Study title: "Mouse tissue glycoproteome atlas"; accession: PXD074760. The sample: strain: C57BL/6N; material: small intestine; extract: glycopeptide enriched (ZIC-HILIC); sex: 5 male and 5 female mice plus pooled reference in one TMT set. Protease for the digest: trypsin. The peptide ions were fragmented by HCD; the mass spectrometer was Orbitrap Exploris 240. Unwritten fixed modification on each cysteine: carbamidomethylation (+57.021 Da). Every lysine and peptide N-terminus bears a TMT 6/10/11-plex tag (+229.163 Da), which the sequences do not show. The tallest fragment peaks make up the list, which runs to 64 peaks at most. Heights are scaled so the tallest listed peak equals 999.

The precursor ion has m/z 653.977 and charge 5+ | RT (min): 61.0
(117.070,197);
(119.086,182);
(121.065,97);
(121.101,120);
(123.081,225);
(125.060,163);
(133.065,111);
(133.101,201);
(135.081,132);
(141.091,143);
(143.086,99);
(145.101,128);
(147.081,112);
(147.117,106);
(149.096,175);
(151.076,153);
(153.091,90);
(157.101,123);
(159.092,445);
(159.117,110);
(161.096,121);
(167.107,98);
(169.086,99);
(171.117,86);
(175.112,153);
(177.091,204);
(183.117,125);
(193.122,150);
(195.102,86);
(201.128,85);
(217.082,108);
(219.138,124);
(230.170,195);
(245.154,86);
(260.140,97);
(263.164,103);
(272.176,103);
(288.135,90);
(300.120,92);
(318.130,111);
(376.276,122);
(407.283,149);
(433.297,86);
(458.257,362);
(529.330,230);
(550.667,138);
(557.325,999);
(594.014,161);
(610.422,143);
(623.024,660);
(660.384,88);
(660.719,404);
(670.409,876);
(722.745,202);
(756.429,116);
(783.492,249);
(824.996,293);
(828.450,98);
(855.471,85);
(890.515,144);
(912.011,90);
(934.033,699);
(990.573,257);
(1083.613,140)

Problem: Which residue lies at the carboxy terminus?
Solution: K, lysine.

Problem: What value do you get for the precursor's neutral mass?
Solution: In daltons, 3264.849, from (m/z − 1.00728) × 5.

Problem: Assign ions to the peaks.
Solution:
159.092	imm. W
217.082	internal TD
230.170	whole tag
260.140	internal TW-CO
288.135	internal TW
300.120	internal TDT-H2O
318.130	internal TDT
376.276	y_1
407.283	y_4(3+)
458.257	b_3
529.330	a_4
557.325	b_4
594.014	y_9(3+)
610.422	y_4(2+)
623.024	y_10(3+)
660.719	y_11(3+)
670.409	b_5
722.745	y_12(3+)
756.429	y_13(3+)
783.492	b_6
824.996	y_8(2+)
828.450	y_15(3+)
890.515	y_9(2+)
934.033	y_10(2+)
990.573	y_11(2+)
1083.613	y_12(2+)

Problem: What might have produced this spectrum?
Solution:
#1 GGNVLITDTWISMGQEDEKKK	almost certain, 99%

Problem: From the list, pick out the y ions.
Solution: y1, y4, y8, y9, y10, y11, y12, y13 and y15.

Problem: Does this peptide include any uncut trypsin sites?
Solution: 2, located after K19 and K20.